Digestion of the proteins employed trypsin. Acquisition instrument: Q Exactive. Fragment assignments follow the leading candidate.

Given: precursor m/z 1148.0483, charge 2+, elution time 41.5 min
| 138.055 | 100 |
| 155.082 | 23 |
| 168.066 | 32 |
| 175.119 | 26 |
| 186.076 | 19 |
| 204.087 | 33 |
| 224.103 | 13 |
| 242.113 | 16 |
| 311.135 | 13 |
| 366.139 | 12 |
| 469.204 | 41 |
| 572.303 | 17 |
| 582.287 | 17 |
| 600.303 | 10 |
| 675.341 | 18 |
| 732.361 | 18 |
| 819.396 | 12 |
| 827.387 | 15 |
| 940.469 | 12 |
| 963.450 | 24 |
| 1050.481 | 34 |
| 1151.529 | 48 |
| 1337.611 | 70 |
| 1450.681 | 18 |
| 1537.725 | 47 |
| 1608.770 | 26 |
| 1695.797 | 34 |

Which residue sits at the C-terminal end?
R (arginine).

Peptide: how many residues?
Its length is 25 residues.

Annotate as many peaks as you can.
1337.611 y14, 1151.529 y13, 1537.725 y16, 469.204 b6-H2O, 1050.481 y12, 1695.797 y18, 175.119 y1, 1608.770 y17, 963.450 y11, 155.082 b2, 732.361 y8, 675.341 y7, 1450.681 y15, 572.303 a7, 582.287 b7-H2O, 242.113 b3, 827.387 b10-H2O, 311.135 b4-H2O, 224.103 b3-H2O, 819.396 y9, 940.469 b11-H2O, 600.303 b7

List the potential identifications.
PGSSGTLSASIWTSGSSGPGSASTR, probability 98%

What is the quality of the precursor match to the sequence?
Expected m/z 1148.0460; deviation +2.0 ppm.

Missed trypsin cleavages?
Zero missed sites.

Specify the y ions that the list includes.
y1, y7, y8, y9, y11, y12, y13, y14, y15, y16, y17 and y18.

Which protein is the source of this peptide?
Fibrinogen A-alpha chain (O97641), residues 259 to 283; the same sequence is also encoded elsewhere (other genes: 2).